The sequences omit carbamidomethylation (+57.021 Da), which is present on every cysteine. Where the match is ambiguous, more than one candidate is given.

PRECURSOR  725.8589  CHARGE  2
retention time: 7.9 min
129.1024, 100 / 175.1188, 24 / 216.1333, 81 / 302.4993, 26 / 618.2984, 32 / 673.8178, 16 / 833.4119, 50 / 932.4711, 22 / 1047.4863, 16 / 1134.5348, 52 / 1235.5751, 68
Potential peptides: {"SKTSDVSDNKVDR": 0.99}
Elemental formula: C57H99N19O25
Calculated mass: 1449.7059 Da
Precursor error: -1.9 ppm
Bonds covered: 6 of 12
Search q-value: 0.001
Protein: E3 UFM1-protein ligase 1 homolog (100123555, A0A7M7G7S8)
Organism: Nasonia vitripennis
Stretches of unproven order: S1-K2, S7-D12
Peak annotations:
* 175.1188 = y1 +R
* 833.4119 = y7
* 932.4711 = y8 +V
* 1047.4863 = y9 +D
* 1134.5348 = y10 +S
* 1235.5751 = y11 +T
* 216.1333 = b2 +SK
* 618.2984 = b6
* 673.8178 = y12-NH3++

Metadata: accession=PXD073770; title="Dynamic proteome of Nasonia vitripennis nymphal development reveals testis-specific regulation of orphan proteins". The sample is from Nasonia vitripennis. Digestion of the proteins employed trypsin. Spectra from Q Exactive HF.